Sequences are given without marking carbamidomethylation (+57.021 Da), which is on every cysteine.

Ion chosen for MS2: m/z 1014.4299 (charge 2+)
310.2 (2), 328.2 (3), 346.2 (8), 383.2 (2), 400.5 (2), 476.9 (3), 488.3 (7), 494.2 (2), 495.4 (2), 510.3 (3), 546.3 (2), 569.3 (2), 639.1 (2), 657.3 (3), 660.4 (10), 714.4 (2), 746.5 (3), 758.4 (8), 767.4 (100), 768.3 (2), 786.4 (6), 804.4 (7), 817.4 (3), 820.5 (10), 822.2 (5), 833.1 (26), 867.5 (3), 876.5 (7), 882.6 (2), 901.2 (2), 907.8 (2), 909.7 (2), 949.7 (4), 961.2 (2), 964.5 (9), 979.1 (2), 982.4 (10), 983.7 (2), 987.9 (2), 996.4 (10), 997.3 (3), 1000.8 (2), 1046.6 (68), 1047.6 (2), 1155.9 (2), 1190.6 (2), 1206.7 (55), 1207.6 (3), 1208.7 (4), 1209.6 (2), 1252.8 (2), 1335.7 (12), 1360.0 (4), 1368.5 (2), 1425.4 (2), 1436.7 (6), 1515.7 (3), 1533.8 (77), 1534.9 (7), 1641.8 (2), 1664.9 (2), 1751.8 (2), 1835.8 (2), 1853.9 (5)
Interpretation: EFSMPTECPECGSELVR 0.99
Chemical formula: C83H130N22O31S3 | Calculated mass: 2026.8434 Da | Intensity explained: 82% | Source protein: DNA ligase (ligA, O31498)
Marked peaks: 660.4 [y6] | 820.5 [y7] | 949.7 [y8] | 1046.6 [y9] | 1206.7 [y10] | 1335.7 [y11] | 1436.7 [y12] | 1533.8 [y13] | 767.4 [y13^2+] | 833.1 [y14^2+] | 876.5 [y15^2+] | 495.4 [b4] | 982.4 [b8] | 1208.7 [b10] | 1368.5 [b11] | 1641.8 [b14] | 1853.9 [b16] | 1515.7 [y13-18] | 758.4 [y13-18^2+] | 867.5 [y15-18^2+] | 346.2 [b3-18] | 804.4 [b7-18] | 964.5 [b8-18] | 1047.6 [y9 isotope] | 1207.6 [y10 isotope] | 1209.6 [b10 isotope] | 1534.9 [y13 isotope]

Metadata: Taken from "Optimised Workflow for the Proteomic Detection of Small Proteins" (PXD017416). Sample source (organism): Bacillus subtilis subsp. subtilis str. 168. The peptides result from digestion with trypsin. Note that fragmentation was by CID. MS2 resolution: low (0.5 m/z tolerance).